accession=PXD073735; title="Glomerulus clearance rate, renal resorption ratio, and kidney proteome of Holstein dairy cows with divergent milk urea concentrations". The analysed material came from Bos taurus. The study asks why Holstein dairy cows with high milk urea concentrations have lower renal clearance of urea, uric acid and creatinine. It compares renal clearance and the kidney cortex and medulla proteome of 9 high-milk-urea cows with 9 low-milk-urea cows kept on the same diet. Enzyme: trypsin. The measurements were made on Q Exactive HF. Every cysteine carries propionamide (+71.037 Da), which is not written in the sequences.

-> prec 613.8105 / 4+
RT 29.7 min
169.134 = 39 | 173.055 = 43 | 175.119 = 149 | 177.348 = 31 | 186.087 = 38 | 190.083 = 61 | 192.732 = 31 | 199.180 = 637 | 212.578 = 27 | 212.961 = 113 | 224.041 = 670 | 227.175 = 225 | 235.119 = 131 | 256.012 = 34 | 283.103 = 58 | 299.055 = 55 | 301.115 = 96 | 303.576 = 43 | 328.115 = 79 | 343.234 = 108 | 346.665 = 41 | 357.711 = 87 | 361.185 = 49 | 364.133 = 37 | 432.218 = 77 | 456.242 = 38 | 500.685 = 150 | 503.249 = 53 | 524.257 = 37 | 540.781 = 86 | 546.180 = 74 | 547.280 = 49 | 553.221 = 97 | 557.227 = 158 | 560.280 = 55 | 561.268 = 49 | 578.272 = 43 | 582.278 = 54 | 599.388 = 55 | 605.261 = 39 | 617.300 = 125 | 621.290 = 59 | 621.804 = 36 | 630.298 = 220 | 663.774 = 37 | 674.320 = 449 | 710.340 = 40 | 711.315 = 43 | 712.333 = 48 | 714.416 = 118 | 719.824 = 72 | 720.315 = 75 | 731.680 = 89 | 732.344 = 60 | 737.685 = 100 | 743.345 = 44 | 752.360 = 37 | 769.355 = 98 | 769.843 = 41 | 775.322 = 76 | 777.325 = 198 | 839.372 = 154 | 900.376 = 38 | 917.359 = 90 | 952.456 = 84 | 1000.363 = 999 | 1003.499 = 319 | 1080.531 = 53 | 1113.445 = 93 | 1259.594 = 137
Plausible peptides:
#1 IKPHLM(ox)SQELPDDW(diox)DKQPVK (40%)
Matched peaks: y3 = 343.234; y6²⁺ = 357.711; y8²⁺ = 524.257; b9²⁺ = 540.781; y5 = 599.388; y10-H2O²⁺ = 621.290; y10²⁺ = 630.298; y6 = 714.416; y18³⁺ = 737.685; b13-NH3²⁺ = 752.360; y10 = 1259.594